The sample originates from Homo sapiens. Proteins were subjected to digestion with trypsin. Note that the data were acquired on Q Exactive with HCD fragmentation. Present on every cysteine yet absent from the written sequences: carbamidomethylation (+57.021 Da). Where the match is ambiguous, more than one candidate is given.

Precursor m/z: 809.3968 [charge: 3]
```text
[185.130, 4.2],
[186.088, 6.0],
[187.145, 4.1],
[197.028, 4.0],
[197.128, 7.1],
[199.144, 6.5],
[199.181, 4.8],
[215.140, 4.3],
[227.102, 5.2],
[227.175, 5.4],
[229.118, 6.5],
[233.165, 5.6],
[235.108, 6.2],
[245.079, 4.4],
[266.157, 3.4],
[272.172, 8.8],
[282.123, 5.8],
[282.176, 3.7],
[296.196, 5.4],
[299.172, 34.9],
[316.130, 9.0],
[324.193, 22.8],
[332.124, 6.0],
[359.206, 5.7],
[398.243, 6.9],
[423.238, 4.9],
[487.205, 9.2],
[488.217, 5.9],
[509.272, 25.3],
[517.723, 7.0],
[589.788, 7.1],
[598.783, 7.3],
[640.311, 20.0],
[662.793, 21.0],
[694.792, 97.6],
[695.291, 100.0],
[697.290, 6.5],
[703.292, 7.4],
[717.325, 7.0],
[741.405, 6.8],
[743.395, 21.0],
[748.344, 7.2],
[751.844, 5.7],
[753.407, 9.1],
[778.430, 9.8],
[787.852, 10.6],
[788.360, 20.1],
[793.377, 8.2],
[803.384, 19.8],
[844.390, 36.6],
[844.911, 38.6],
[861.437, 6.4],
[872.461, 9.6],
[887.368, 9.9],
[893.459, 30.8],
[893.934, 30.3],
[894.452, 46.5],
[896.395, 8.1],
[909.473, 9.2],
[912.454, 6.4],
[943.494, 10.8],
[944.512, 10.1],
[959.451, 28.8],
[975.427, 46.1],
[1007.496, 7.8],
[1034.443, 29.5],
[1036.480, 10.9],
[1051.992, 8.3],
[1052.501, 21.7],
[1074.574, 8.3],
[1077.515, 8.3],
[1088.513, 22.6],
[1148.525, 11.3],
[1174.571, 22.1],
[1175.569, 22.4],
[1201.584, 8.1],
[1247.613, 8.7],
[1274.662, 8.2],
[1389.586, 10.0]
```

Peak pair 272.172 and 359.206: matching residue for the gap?
The separation is 87.034, consistent with serine (S) at residue mass 87.032.

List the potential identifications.
(pyro)-QVLGQMVIDEELLGDGHSYSPR (99%)

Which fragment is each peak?
- 272.17: y2
- 359.21: y3
- 803.38: y7
- 975.43: y9
- 488.22: y9^2
- 1088.51: y10
- 1201.58: y11
- 787.85: y14^2
- 844.39: y15^2
- 893.93: y16^2
- 959.45: y17^2
- 1051.99: y19^2
- 324.19: b3
- 509.27: b5
- 640.31: b6
- 296.20: a3
- 299.17: int(LGQ)
- 487.21: int(IDEE)

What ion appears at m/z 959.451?
Identity of m/z 959.451: y17^2 - the last 17 residues (MVIDEELLGDGHSYSPR), charge 2+.